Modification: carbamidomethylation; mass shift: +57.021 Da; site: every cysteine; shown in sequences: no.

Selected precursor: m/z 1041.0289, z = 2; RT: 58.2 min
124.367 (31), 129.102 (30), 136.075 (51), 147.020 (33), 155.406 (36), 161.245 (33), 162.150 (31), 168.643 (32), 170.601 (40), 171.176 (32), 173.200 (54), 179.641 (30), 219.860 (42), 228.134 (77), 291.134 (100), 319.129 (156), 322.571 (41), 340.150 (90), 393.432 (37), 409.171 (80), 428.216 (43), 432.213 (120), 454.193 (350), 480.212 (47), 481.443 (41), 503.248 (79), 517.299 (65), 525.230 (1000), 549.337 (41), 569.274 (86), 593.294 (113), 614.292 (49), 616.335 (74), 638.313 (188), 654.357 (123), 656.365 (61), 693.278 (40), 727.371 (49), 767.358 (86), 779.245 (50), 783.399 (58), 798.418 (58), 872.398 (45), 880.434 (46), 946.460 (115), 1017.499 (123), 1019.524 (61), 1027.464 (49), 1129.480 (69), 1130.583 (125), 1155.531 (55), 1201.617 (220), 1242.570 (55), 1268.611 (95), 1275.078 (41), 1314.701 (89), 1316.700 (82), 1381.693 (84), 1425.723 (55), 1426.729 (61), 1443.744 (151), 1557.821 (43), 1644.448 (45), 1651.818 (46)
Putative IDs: {"(-18.01)-EDLNAIEIALAYEHLQEK": "75%"}
Observed mass: 2080.043 Da
Labelled peaks:
- 129.102: y1-H2O
- 136.075: immonium Y
- 228.134: int(LN)
- 340.150: b3
- 428.216: int(NAIE)
- 454.193: b4
- 517.299: y4
- 525.230: b5
- 638.313: b6
- 654.357: y5
- 767.358: b7
- 783.399: y6
- 880.434: b8
- 946.460: y7
- 1017.499: y8
- 1130.583: y9
- 1201.617: y10
- 1314.701: y11
- 1425.723: y12-H2O
- 1426.729: y12-NH3
- 1443.744: y12

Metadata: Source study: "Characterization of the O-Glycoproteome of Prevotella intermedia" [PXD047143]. Sample from Prevotella intermedia ATCC 25611 = DSM 20706. Recorded for this sample: strain: ATCC 25611. Proteolysis was carried out with trypsin. Data acquired on Orbitrap Fusion Lumos.